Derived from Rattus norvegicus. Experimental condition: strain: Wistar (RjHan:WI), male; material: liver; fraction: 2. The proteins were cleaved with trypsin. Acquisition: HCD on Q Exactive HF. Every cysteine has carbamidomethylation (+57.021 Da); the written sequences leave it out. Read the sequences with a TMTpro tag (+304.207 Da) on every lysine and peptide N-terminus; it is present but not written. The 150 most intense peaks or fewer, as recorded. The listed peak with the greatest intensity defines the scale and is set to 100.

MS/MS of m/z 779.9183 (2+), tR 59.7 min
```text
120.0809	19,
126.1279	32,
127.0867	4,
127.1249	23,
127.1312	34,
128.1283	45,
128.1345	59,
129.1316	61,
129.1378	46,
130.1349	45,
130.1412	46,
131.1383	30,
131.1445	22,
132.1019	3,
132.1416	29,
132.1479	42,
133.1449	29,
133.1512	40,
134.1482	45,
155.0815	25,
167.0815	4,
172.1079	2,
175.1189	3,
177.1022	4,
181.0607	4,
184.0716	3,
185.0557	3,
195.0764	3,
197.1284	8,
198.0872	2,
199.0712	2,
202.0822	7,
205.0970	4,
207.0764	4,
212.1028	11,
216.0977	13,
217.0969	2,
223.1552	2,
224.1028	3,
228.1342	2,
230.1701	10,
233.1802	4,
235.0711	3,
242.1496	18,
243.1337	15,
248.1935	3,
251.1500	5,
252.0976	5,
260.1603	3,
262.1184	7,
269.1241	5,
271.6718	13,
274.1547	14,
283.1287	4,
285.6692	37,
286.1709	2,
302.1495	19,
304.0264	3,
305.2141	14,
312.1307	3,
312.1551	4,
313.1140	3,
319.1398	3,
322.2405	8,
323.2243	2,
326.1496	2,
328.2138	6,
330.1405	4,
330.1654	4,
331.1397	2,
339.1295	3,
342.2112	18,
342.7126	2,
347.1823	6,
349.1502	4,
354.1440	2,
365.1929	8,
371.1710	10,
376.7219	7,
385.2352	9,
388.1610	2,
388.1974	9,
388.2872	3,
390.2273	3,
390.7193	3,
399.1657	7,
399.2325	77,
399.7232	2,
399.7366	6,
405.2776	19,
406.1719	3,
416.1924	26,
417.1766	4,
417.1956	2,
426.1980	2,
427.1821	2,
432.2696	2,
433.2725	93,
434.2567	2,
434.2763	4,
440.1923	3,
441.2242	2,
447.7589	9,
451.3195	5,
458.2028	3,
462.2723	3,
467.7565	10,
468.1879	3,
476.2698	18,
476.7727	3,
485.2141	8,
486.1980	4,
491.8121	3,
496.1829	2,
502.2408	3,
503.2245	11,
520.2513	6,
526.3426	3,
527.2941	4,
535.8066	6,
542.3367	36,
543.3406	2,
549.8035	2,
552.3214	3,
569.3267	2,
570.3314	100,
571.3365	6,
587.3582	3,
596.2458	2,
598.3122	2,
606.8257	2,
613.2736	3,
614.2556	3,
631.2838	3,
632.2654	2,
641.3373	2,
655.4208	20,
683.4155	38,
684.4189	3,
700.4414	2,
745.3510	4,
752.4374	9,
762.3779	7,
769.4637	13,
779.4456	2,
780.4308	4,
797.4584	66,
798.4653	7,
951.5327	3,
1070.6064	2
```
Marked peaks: y2 +QL 260.1603 | y7 762.3779 | b1 +Q 433.2725 | b2 +H 570.3314 | b3 +L 683.4155 | b4 +N 797.4584 | b5^2 +P 447.7589 | b6 +G 951.5327 | b6^2 476.2698 | b7^2 +F 549.8035 | b8^2 +N 606.8257 | y2-H2O 242.1496 | y2-NH3 243.1337 | y3-NH3 330.1654 | y7-NH3 745.3510 | b2-H2O 552.3214 | b6-NH3^2 467.7565 | b8-NH3^2 598.3122 | b9-H2O^2 641.3373 | a1 405.2776 | a2 542.3367 | a3 655.4208 | a4 769.4637 | int PG-CO 127.0867 | int PG 155.0815 | int GF-CO 177.1022 | int NS-H2O 184.0716 | int SQ-H2O 198.0872 | int NS 202.0822 | int GF 205.0970 | int NP 212.1028 | int SQ 216.0977 | int HL-CO 223.1552 | int LN 228.1342 | int HL 251.1500 | int FN 262.1184 | int NPG 269.1241 | int PGF 302.1495 | int NSQ-H2O 312.1307 | int GFN 319.1398 | int NSQ 330.1405 | int FNS-H2O 331.1397 | int FNS 349.1502 | int HLN 365.1929 | int GFNS 406.1719 | int NPGF 416.1924 | int PGFNS 503.2245 | int PGFNSQ 631.2838 | immonium F 120.0809 | intact tag 305.2141 | reporter ion 126.1279 | reporter ion 127.1249 | reporter ion 127.1312 | reporter ion 128.1283 | reporter ion 128.1345 | reporter ion 129.1316 | reporter ion 129.1378 | reporter ion 130.1349 | reporter ion 130.1412 | reporter ion 131.1383 | reporter ion 131.1445 | reporter ion 132.1416 | reporter ion 132.1479 | reporter ion 133.1449 | reporter ion 133.1512 | reporter ion 134.1482 | int NPGF M+1 417.1956 | b1 M+1 434.2763 | b6^2 M+1 476.7727 | a2 M+1 543.3406 | b2 M+1 571.3365 | b3 M+1 684.4189 | b4 M+1 798.4653
Putative peptide: QHLNPGFNSQL (almost certain, 99%)
Modifications: only the fixed ones | Precursor mass error: -0.2 ppm | Explained intensity: 76% | Taxon: Rattus norvegicus | Neutral mass: 1557.822 Da | Stretches of unproven order: Q10-L11